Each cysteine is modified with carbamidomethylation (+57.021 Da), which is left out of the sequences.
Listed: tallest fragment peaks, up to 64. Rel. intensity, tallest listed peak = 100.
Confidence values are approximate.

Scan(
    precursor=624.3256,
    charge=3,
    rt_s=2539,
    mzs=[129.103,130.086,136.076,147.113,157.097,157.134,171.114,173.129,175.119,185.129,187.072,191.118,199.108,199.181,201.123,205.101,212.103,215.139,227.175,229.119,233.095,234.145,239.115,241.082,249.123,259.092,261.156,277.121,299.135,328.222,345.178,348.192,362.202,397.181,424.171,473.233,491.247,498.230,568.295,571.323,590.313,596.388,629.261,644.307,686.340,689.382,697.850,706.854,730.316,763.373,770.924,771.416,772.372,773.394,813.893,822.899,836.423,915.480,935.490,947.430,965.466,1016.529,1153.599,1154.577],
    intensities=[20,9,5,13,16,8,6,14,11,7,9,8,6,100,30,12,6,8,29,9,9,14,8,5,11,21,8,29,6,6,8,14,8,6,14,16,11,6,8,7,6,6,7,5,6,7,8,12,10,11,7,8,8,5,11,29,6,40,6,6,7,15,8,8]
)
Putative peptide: LITMTSAHTPEVVEQSK (confident)
Elemental formula: C80H135N21O28S
Calculated monoisotopic mass: 1869.9506 Da
Share of listed intensity explained: 63%
Organism: Myxococcus xanthus
Labelled peaks: 129.103 y1-H2O+, 130.086 y1-NH3+, 147.113 y1+, 171.114 int TP-CO, 199.108 int TP, 199.181 a2+, 201.123 int EV-CO, 205.101 int TM-CO, 215.139 int IT, 227.175 b2+, 229.119 int EV, 233.095 int TM, 234.145 y2+, 239.115 int HT, 328.222 b3+, 345.178 y3-NH3+, 362.202 y3+, 397.181 int TSAH, 473.233 y4-H2O+, 491.247 y4+, 568.295 y10-H2O++, 590.313 y5+, 689.382 y6+, 697.850 y13-H2O++, 706.854 y13++, 763.373 y14-H2O++, 772.372 y14++, 813.893 y15-H2O++, 822.899 y15++, 915.480 y8+, 1016.529 y9+, 1153.599 y10+

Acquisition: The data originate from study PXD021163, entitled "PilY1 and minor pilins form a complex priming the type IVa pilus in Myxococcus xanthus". Sampled organism(s): Myxococcus xanthus DK 1622. enzyme=trypsin. Instrument: Q Exactive.